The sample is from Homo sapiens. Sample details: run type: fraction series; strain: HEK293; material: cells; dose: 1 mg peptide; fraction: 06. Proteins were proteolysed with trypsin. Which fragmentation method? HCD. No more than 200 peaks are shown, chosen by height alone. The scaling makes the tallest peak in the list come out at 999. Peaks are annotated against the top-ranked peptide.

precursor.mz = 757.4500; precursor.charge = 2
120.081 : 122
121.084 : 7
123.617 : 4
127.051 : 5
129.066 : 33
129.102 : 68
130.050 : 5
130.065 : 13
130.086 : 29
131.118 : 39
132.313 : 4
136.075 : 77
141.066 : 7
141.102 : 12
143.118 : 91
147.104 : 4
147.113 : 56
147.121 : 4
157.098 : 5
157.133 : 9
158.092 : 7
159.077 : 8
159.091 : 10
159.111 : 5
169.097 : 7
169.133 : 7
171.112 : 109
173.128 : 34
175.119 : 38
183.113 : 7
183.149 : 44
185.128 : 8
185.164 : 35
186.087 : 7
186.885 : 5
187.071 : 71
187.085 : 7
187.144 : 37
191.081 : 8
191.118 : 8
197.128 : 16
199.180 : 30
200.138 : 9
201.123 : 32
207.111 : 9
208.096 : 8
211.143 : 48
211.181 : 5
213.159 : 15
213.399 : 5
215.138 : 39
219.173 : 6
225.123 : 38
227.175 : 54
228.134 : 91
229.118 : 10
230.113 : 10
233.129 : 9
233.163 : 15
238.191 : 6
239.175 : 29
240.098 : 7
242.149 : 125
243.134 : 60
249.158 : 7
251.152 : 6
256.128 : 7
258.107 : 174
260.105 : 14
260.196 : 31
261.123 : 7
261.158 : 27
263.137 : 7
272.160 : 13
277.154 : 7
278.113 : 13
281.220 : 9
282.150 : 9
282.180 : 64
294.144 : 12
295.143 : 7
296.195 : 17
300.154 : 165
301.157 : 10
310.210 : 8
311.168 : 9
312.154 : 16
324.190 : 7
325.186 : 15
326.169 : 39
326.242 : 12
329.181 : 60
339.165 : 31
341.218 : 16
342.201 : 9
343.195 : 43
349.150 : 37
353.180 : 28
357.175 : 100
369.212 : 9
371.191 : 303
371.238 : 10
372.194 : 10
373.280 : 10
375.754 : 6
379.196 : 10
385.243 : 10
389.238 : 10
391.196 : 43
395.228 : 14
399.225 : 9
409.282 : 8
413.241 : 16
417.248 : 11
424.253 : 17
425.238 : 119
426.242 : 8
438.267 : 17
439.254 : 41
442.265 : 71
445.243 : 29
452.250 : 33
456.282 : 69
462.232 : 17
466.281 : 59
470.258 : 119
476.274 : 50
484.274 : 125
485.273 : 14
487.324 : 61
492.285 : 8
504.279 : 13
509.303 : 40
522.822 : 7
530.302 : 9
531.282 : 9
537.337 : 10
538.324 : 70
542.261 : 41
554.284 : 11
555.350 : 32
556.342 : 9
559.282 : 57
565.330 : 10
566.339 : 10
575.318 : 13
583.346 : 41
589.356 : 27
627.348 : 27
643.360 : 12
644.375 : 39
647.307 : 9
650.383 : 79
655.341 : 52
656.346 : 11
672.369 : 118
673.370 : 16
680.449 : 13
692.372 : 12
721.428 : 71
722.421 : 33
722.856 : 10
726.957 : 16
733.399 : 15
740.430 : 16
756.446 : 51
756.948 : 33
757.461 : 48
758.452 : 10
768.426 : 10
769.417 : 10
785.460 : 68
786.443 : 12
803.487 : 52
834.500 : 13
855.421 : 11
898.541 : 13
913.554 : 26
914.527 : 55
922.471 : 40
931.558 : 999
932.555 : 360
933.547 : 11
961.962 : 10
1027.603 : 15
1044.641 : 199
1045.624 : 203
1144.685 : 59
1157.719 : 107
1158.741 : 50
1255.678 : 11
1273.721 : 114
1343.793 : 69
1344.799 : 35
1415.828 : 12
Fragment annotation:
147.113	y1+ +K
260.196	y2+ +L
373.280	y3+ +L
487.324	y4+ +N
650.383	y5+ +Y
721.428	y6+ +A
834.500	y7+ +L
931.558	y8+ +P
466.281	y8++
1044.641	y9+ +L
522.822	y9++
1157.719	y10+ +L
1343.793	y12+ +GQ(deam)
171.112	b2+ +VA
228.134	b3+ +G
357.175	b4+ +Q(deam)
470.258	b5+ +L
583.346	b6+ +L
129.102	y1-H2O+
130.086	y1-NH3+
914.527	y8-NH3+
1027.603	y9-NH3+
339.165	b4-H2O+
452.250	b5-H2O+
565.330	b6-H2O+
143.118	a2+
200.138	a3+
329.181	a4+
442.265	a5+
555.350	a6+
258.107	internal AGQ(deam)
282.180	internal PLA
300.154	internal GQ(deam)L
341.218	internal NLL
349.150	internal AYN
371.191	internal AGQ(deam)L
391.196	internal YNL
413.241	internal GQ(deam)LL
445.243	internal PLAY
462.232	internal LAYN
504.279	internal YNLL
559.282	internal PLAYN
672.369	internal PLAYNL
136.075	imm(Y)
301.157	internal GQ(deam)L iso1
372.194	internal AGQ(deam)L iso1
673.370	internal PLAYNL iso1
932.555	y8+ iso1
1344.799	y12+ iso1
Interpretation: VAGQ(deam)LLPLAYNLLK
ID confidence: 99%
Modified residues: deamidation on Q4 | Chemical formula: C72H120N16O19 | Calculated mass: 1512.8916 Da | Mass error: -4.0 ppm | Bonds covered: 12 of 13 | Stretches of unproven order: V1-A2